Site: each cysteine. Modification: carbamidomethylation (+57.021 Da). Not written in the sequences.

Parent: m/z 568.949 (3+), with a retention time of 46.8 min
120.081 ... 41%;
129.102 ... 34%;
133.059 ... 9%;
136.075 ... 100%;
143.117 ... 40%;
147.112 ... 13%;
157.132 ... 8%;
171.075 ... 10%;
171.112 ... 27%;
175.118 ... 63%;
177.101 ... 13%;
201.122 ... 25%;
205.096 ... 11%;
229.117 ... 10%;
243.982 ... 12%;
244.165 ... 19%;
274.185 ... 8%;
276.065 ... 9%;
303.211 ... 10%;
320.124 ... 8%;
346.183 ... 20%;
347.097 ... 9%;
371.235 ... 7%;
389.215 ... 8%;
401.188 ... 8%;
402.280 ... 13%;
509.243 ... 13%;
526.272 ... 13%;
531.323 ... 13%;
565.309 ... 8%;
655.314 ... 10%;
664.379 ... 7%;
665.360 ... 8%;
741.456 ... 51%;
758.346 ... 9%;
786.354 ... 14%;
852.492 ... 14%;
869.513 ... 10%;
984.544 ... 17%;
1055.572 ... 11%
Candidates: {"VAGFDCADQPLEVKR": "high, 99%"}
Elemental formula: C73H117N21O24S
Intensity explained: 54%
Bond coverage: 9 of 14
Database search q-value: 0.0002
From protein: ABC-type transport system, ATPase component (NITMOv2_1175, A0A0K2G9F7)
Position in protein: 60-74
Protein's organism: Nitrospira moscoviensis
Precursor neutral mass: 1703.825 Da
Order not fixed by the main ion series: V1-A2, G3-C6, P10-L11
Explained peaks:
- 120.081: imm F
- 143.117: a2
- 171.112: b2
- 175.118: y1
- 177.101: int(GF-CO)
- 201.122: int(EV-CO)
- 205.096: int(GF)
- 229.117: int(EV)
- 276.065: int(DC)
- 303.211: y2
- 320.124: int(GFD)
- 371.235: y6 2+
- 402.280: y3
- 531.323: y4
- 741.456: y6
- 852.492: y7-NH3
- 869.513: y7
- 984.544: y8
- 1055.572: y9
Likely co-fragmented peptide: HTYDGLAYMEHVDR, charge 3, m/z 569.59; its peaks: y3 389.215, y4 526.272, y5 655.314, b7 758.346, y6 786.354

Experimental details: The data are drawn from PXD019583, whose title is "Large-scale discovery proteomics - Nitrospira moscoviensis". The material is from Nitrospira moscoviensis. The sample: run type: fraction series; strain: M-1; genome: NZ_CP011801.1; material: cells; medium: NOB mineral salts medium with nitrite; setting: membrane bioreactor, steady state; extract: soluble protein fraction, high pH reversed-phase fractionated; fraction: high pH fraction 3. Cleaved with trypsin. The spectra were recorded on Q Exactive.